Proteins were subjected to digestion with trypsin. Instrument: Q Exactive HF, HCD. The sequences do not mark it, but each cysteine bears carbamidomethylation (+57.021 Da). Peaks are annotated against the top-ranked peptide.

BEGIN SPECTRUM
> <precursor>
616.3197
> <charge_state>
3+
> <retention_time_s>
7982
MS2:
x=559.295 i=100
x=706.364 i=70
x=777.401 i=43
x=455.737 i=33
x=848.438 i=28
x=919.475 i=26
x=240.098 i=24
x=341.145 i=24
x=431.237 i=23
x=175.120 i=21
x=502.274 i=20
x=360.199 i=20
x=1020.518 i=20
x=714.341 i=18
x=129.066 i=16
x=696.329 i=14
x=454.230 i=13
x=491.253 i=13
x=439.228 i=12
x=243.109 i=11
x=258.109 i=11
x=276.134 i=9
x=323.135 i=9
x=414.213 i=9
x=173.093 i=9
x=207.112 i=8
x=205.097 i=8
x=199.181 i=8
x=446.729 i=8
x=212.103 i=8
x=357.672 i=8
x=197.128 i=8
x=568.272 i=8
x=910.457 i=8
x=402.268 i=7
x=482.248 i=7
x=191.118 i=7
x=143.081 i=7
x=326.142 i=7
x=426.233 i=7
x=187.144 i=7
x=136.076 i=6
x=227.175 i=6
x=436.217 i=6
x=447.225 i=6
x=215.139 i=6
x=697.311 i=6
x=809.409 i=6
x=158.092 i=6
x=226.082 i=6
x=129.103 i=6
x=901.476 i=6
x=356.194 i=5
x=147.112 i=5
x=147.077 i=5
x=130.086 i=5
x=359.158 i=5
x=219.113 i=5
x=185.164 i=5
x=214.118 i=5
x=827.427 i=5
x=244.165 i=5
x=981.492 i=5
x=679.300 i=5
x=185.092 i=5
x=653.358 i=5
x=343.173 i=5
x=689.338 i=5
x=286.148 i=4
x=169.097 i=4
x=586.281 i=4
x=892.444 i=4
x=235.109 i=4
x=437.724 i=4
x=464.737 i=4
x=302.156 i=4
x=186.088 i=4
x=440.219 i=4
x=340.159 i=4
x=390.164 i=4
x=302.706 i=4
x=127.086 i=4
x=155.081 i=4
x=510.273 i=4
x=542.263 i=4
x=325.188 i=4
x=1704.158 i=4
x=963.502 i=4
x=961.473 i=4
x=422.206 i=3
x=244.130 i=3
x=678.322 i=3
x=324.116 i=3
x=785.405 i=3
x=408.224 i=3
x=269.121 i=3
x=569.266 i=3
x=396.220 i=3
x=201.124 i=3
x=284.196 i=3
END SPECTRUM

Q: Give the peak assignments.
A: {"129.066": "int. GA", "143.081": "int. AA", "155.081": "int. TA-H2O", "158.092": "y1-NH3+", "173.093": "int. TA", "175.120": "y1+", "186.088": "int. GQ", "187.144": "int. TL-CO", "191.118": "int. AF-CO", "197.128": "int. TL-H2O", "205.097": "int. FG", "214.118": "int. AAA", "215.139": "int. TL", "219.113": "int. AF", "240.098": "b2-H2O+", "243.109": "int. NQ", "244.130": "int. TAA", "258.109": "b2+", "276.134": "int. AFG", "286.148": "y2-NH3+", "341.145": "b3-H2O+", "343.173": "y3-NH3+", "356.194": "int. LNQ", "359.158": "b3+", "360.199": "y3+", "414.213": "y4-NH3+", "431.237": "y4+", "454.230": "b4-H2O+", "502.274": "y5+", "542.263": "y6-NH3+", "559.295": "y6+", "568.272": "b5-H2O+", "586.281": "b5+", "689.338": "y7-NH3+", "696.329": "b6-H2O+", "697.311": "b6-NH3+", "706.364": "y7+", "714.341": "b6+", "777.401": "y8+", "809.409": "b7-H2O+", "827.427": "b7+", "848.438": "y9+", "910.457": "b8-H2O+", "919.475": "y10+", "981.492": "b9-H2O+", "1020.518": "y11+"}

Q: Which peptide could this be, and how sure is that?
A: EQTLNQLTAAAFGAAGQR
P(correct): 99%

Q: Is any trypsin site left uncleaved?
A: No missed sites.

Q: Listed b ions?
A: b2, b3, b5, b6 and b7.

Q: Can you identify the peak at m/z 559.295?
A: m/z 559.295 is assigned as y6+, that is, the last 6 residues (GAAGQR), charge 1+.

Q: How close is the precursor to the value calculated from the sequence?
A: Calculated m/z 616.3184 implies an error of +2.1 ppm.